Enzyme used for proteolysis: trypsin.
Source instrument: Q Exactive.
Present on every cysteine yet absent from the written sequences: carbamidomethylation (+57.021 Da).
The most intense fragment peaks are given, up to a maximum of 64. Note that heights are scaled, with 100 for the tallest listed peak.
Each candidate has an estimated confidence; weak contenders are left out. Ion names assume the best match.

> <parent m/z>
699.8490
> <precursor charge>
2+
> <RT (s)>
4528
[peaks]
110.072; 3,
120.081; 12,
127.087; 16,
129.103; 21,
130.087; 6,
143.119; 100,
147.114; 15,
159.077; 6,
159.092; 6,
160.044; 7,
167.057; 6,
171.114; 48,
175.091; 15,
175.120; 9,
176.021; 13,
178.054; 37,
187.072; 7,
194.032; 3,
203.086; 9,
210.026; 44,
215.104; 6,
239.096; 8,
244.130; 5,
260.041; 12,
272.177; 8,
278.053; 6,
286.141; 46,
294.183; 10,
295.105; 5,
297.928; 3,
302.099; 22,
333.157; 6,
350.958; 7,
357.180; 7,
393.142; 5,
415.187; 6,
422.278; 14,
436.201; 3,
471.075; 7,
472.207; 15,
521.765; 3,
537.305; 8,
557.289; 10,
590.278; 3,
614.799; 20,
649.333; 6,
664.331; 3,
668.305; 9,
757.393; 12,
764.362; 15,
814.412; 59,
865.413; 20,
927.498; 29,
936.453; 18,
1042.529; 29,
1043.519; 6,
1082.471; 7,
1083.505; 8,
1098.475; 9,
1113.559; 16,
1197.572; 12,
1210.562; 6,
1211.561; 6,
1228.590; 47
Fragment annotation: 147.114 is y(1) | 294.183 is y(2) | 422.278 is y(3) | 537.305 is y(4) | 757.393 is y(6) | 814.412 is y(7) | 927.498 is y(8) | 1042.529 is y(9) | 521.765 is y(9)++ | 1113.559 is y(10) | 557.289 is y(10)++ | 1228.590 is y(11) | 614.799 is y(11)++ | 664.331 is y(12)++ | 171.114 is b(2) | 286.141 is b(3) | 357.180 is b(4) | 472.207 is b(5) | 129.103 is y(1)-H2O | 130.087 is y(1)-NH3 | 1211.561 is y(11)-NH3 | 143.119 is a(2) | 159.077 is internal DA-CO | 187.072 is internal DA | 215.104 is internal VD | 244.130 is internal DK | 302.099 is internal DAD | 393.142 is internal GGYD | 415.187 is internal DADL | 120.081 is F immonium
Sequence: AVDADLGGYDKFK, 99%
Modified residues: none
Elemental formula: C63H95N15O21
Precursor error: +0.5 ppm
Share of listed intensity explained: 63%
Cleavages seen: 11 of 12
Neutral mass: 1397.683 Da